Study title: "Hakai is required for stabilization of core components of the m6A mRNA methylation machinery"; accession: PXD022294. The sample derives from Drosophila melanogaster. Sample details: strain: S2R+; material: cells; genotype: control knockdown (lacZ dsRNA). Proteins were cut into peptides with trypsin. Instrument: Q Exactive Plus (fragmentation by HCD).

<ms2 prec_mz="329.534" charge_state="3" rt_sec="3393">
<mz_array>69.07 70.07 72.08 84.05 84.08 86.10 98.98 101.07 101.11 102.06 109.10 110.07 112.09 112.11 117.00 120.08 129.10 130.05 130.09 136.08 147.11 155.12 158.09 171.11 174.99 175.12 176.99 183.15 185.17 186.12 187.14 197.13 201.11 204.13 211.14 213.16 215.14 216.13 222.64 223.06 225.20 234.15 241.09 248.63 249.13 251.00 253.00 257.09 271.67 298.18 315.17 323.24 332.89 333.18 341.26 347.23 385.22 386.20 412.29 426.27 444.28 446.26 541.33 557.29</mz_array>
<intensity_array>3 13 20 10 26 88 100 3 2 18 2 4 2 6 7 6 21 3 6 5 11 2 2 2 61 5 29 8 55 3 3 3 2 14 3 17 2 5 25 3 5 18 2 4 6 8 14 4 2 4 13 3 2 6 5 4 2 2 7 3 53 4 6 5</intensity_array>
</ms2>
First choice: KLVAEIEGK, probability 99%
Modified residues: none | Chemical formula: C44H79N11O14 | Backbone bonds with an ion: 6 of 8 | Source protein: Kinesin-like protein costa (cos, O16844) | Precursor neutral mass: 985.580 Da | Order not fixed by the main ion series: K1-V3
What each peak is: imm. L/I 86.10; imm. K-NH3 84.08; y1-H2O 129.10; imm. V 72.08; imm. E 102.06; y2 204.13; y3-H2O 315.17; y1 147.11; imm. E-H2O 84.05; b4 412.29; y3 333.18; b5 541.33; y1-NH3 130.09; b3 341.26; y5-H2O 557.29; y4 446.26; y2-H2O 186.12; b3-H2O 323.24; y3-H2O++ 158.09; a1 101.11